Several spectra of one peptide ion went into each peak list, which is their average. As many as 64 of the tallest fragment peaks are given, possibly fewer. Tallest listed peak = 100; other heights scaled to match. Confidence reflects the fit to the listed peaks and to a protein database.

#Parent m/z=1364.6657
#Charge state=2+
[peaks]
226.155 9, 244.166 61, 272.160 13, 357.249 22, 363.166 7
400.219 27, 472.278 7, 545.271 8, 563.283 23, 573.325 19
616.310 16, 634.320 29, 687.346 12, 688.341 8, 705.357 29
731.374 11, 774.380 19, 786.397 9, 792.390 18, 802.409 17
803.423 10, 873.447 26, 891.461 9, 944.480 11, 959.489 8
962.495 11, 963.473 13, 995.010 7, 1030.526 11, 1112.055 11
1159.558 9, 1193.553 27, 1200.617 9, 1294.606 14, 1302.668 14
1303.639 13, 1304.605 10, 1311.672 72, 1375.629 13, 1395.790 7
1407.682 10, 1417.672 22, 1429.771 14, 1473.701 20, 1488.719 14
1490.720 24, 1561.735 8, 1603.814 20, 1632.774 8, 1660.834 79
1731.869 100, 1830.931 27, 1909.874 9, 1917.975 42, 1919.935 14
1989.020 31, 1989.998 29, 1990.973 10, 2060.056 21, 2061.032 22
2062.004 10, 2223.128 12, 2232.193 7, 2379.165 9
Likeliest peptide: SALQYAASVAGLM(ox)IT(ac)TEC(cam)MVTDLPK [99%]
PTMs: oxidation on M13, acetylation on T15 and carbamidomethylation on C18; Calculated mass: 2727.3169 Da; Explained intensity: 34%; Protein's organism: Escherichia coli
What each peak is: 226.155 [y2-H2O], 244.166 [y2], 272.160 [b3], 357.249 [y3], 363.166 [QYA internal], 400.219 [b4], 472.278 [y4], 545.271 [b5-H2O], 563.283 [b5], 573.325 [y5], 616.310 [b6-H2O], 634.320 [b6], 687.346 [b7-H2O], 688.341 [b7-H2O iso1], 705.357 [b7], 774.380 [b8-H2O], 792.390 [b8], 873.447 [b9-H2O], 891.461 [b9], 944.480 [b10-H2O], 962.495 [b10], 963.473 [y8], 1193.553 [y10]

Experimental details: Organism(s): Escherichia coli. Peptide fragmentation: HCD.